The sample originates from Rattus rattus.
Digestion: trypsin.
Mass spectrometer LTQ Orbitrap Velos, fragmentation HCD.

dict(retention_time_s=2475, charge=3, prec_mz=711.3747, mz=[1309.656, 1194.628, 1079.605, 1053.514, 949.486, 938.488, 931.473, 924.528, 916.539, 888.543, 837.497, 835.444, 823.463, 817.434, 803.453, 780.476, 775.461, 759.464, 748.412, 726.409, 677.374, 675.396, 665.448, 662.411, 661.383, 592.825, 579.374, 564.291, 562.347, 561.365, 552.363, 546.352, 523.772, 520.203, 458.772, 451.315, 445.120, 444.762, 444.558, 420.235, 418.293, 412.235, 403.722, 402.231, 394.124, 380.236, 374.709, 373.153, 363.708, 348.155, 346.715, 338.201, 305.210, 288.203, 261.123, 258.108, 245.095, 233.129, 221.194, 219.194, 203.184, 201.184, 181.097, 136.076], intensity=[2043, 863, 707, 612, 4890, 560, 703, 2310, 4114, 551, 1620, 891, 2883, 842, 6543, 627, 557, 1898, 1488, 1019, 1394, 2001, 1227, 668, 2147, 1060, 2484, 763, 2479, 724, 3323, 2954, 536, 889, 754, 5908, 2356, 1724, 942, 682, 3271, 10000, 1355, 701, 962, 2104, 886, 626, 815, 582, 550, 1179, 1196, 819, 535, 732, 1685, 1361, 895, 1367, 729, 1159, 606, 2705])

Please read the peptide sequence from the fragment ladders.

Precursor (3+) at m/z 711.3747: neutral mass 2131.102 Da.

The y series is read from the C-terminus and starts from water plus a proton (19.018):
y1 451.315: +432.297 = K(+304.21)
y2 579.374: +128.059 = Q
y3 726.409: +147.035 = M(+15.99)
y4 823.463: +97.054 = P
y5 938.488: +115.025 = D
y6 1053.514: +115.026 = D
Delta mass, final y ion to intact peptide (MH+): 1078.60 = a gap, left open

The b ladder begins at 1.007 (a proton) and is read from the N-terminus:
b1 418.293: +417.286 = L/I with the terminal +304.21
b2 546.352: +128.059 = Q
b3 675.396: +129.044 = E
b4 803.453: +128.057 = Q
b5 916.539: +113.086 = L/I
b6 1079.605: +163.066 = Y
b7 1194.628: +115.023 = D
b8 1309.656: +115.028 = D

Record: peptide (itraq8)-LQEQIYDDPM(ox)QK(itraq8), matched; mass 2131.108 Da, calculated. These steps cannot tell L from I.

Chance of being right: 99%
Fragment assignments:
136.076,imm. Y
245.095,int(PM(ox))
258.108,int(QE)
305.210,tag ion
363.708,y3(2+)
373.153,int(PM(ox)Q)
380.236,y4-CH4SO(2+)
394.124,int(YDD)
403.722,y4-NH3(2+)
412.235,y4(2+)
418.293,b1
451.315,y1
546.352,b2
561.365,y2-H2O
562.347,y2-NH3
579.374,y2
662.411,y3-CH4SO
675.396,b3
726.409,y3
759.464,y4-CH4SO
775.461,a4
803.453,b4
823.463,y4
888.543,a5
916.539,b5
938.488,y5
1053.514,y6
1079.605,b6
1194.628,b7
1309.656,b8